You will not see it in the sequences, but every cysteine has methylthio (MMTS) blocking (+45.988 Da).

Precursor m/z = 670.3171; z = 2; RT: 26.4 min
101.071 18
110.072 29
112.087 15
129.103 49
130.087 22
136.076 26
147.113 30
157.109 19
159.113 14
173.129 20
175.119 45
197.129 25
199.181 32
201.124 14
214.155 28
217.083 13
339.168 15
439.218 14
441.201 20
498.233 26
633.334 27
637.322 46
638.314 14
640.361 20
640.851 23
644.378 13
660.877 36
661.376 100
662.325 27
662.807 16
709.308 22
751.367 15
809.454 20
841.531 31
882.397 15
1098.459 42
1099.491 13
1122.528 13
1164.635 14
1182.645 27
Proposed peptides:
1. QLTDMNPTYEK | probable
Formula: C57H90N14O21S; Explained intensity: 32%; Bond coverage: 6 of 10; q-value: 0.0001; Organism: Saccharomyces cerevisiae; Measured neutral mass: 1338.620 Da
Peak annotations: 129.10: y1-H2O | 637.32: y5 | 1098.46: y9 | 147.11: y1 | 214.16: a2 | 136.08: imm. Y | 130.09: y1-NH3 | 441.20: b4-NH3 | 101.07: a1 | 751.37: y6 | 882.40: y7 | 439.22: y3

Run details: Sample source (organism): Saccharomyces cerevisiae. Conditions of this sample: material: mitochondria; method: Orbitrap Exploris 480, DDA positive mode. The proteins were cleaved with trypsin.